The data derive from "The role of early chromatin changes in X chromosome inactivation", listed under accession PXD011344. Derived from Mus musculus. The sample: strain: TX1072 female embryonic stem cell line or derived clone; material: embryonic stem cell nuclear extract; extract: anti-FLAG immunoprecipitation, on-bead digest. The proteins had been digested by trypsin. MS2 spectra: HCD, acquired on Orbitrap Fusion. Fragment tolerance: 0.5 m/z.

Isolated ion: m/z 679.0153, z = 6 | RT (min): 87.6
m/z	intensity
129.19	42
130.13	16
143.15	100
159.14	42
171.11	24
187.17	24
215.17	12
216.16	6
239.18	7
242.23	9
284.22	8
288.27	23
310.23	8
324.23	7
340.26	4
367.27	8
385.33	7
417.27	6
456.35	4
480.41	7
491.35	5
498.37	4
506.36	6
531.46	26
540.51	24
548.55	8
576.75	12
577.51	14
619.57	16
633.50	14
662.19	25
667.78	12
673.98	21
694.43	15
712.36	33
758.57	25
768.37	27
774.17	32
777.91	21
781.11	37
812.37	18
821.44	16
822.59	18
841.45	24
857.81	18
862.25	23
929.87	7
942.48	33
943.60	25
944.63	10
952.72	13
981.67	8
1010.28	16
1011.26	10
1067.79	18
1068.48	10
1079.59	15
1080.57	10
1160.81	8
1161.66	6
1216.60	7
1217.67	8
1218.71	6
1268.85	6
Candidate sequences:
  GILTLKYPIEHGIVTNWDDMEKIWHHTFYNELR: 0.99
Calculated monoisotopic mass: 4068.0356 Da; Precursor mass error: +3.1 ppm; Share of listed intensity explained: 60%; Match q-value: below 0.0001
Marked peaks: 143.15 -> a2; 159.14 -> W immonium; 171.11 -> b2; 284.22 -> b3; 288.27 -> y2; 367.27 -> b4-H2O; 385.33 -> b4; 417.27 -> y3; 480.41 -> b5-H2O; 498.37 -> b5; 531.46 -> y4; 540.51 -> y8^2; 633.50 -> b11^2; 662.19 -> b12^2; 694.43 -> y5; 712.36 -> y16^3; 758.57 -> y11^2; 774.17 -> y17^3; 812.37 -> y18^3; 822.59 -> y12^2; 841.45 -> y6; 942.48 -> y7; 943.60 -> y7 13C; 952.72 -> y14^2; 981.67 -> b9-H2O; 1010.28 -> y15^2; 1067.79 -> y16^2; 1079.59 -> y8; 1080.57 -> y8 13C; 1160.81 -> y17^2; 1216.60 -> y9; 1217.67 -> y18^2; 1268.85 -> b22-H2O^2